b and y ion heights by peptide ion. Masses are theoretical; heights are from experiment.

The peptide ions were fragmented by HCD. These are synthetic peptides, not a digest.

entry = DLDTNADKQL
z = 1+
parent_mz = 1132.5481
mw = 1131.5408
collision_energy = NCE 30
#Product m/z|Abund|ion
229.118|26|b2
260.160|23|y2
344.145|34|b3
388.255|82|y3
445.193|30|b4
503.282|46|y4
559.236|15|b5
574.320|34|y5
630.273|78|b6
688.362|23|y6
745.300|36|b7
789.410|40|y7
873.395|17|b8
904.437|15|y8
1001.453|100|b9
1017.521|15|y9

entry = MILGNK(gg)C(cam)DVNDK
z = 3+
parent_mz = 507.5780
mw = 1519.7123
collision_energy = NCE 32
#Product m/z|Abund|ion
147.113|27|y1
245.132|45|b2
262.140|36|y2
375.658|3|y6++
376.183|55|y3
475.251|43|y4
496.727|31|y7++
553.748|37|y8++
582.259|53|y9++
590.278|49|y5
630.297|23|b10++
638.801|66|y10++
695.343|7|y11++
750.309|100|y6
992.447|25|y7
1106.490|11|y8
1163.511|32|y9
1276.595|4|y10

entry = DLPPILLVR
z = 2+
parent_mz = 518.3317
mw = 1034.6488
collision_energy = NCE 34
#Product m/z|Abund|ion
175.119|3|y1
229.118|4|b2
355.750|31|y6++
387.271|3|y3
404.276|100|y7++
500.355|11|y4
613.440|9|y5
710.492|50|y6
807.545|29|y7

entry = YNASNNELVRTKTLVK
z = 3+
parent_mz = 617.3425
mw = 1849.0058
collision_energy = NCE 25
#Product m/z|Abund|ion
147.113|4|y1
246.181|2|y2
278.114|41|b2
349.151|10|b3
423.282|1|y7++
460.313|1|y4
529.358|2|y9++
593.880|2|y10++
650.901|6|y11++
707.922|22|y12++
751.438|45|y13++
786.957|100|y14++
843.979|34|y15++

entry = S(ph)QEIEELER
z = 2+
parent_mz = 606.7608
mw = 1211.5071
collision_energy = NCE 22
#Product m/z|Abund|ion
175.119|10|y1
296.064|16|b2
304.162|13|y2
338.169|1|y5++
417.246|14|y3
425.107|28|b3
459.232|5|y7++
523.262|3|y8++
538.191|14|b4
546.288|31|y4
667.233|2|b5
675.331|100|y5
788.415|93|y6
796.276|1|b6
917.457|54|y7

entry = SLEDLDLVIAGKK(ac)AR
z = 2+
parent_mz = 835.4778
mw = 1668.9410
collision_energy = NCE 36
#Product m/z|Abund|ion
175.119|12|y1
201.123|42|b2
246.156|4|y2
330.166|9|b3
393.253|1|y7++
416.262|8|y3
442.787|2|y8++
445.193|23|b4
544.357|5|y4
556.843|2|y10++
558.277|9|b5
601.378|34|y5
613.385|2|y11++
672.415|65|y6
673.304|14|b6
785.499|100|y7
884.568|66|y8
997.652|44|y9
1112.679|57|y10
1225.763|14|y11
1340.790|13|y12
1469.832|9|y13

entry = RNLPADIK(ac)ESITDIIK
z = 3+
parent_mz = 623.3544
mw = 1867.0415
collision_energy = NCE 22
#Product m/z|Abund|ion
147.113|13|y1
260.197|7|y2
334.180|8|b6++
373.281|2|y3
384.235|15|b3
390.722|5|b7++
395.239|4|y7++
459.761|6|y8++
475.775|72|b8++
488.308|12|y4
540.296|37|b9++
544.814|44|y9++
552.325|8|b5
583.812|13|b10++
589.356|32|y5
601.356|20|y10++
640.354|4|b11++
658.869|2|y11++
667.352|55|b6
690.878|9|b12++
702.440|18|y6
742.914|8|y13++
748.391|10|b13++
780.436|50|b7
789.472|65|y7
799.456|3|y14++
804.933|12|b14++
861.475|5|b15++
918.514|100|y8
950.542|16|b8
1079.584|5|b9
1088.620|30|y9
1166.616|1|b10
1201.704|1|y10

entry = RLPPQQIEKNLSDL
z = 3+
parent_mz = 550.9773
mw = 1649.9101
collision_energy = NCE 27
#Product m/z|Abund|ion
132.102|50|y1
184.126|25|b3++
247.129|38|y2
270.192|62|b2
296.682|50|b5++
360.711|25|b6++
367.245|12|b3
592.357|50|b5
691.370|12|y12++
720.415|50|b6
760.415|100|b13++
818.425|38|y7
931.509|25|y8

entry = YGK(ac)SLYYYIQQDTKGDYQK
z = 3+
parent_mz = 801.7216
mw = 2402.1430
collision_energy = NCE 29
#Product m/z|Abund|ion
147.113|16|y1
221.092|13|b2
275.171|9|y2
391.198|100|b3
420.217|6|y7++
438.235|29|y3
477.730|1|y8++
478.230|18|b4
540.755|1|b8++
541.759|5|y9++
553.262|4|y4
591.314|9|b5
605.789|10|y10++
610.283|29|y5
662.331|23|y11++
738.378|13|y6
743.862|41|y12++
754.377|9|b6
825.394|46|y13++
839.426|23|y7
906.926|58|y14++
917.440|12|b7
954.453|31|y8
963.468|27|y15++
983.465|1|b16++
1006.984|59|y16++
1080.504|5|b8
1082.511|26|y9
1092.036|8|y17++
1120.547|15|y18++
1210.570|29|y10
1323.654|20|y11
1486.717|15|y12
1649.781|6|y13

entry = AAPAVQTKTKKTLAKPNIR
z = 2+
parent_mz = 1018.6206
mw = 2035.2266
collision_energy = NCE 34
#Product m/z|Abund|ion
175.119|10|y1
240.134|16|b3
311.171|17|b4
410.240|15|b5
499.299|36|y4
627.394|14|y5
698.431|11|y6
749.975|14|y13++
811.515|12|y7
814.004|8|y14++
863.539|17|y15++
912.562|24|y8
947.583|100|y17++
996.584|19|b10
1040.657|23|y9
1168.752|28|y10
1269.800|50|y11
1397.895|18|y12
1498.943|29|y13
1627.001|20|y14

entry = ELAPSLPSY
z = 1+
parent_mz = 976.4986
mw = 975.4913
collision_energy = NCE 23
#Product m/z|Abund|ion
314.171|3|b3
366.166|41|y3
411.224|1|b4
479.250|7|y4
498.256|6|b5
611.340|100|b6
663.335|77|y6
708.393|2|b7
734.372|17|y7
795.425|3|b8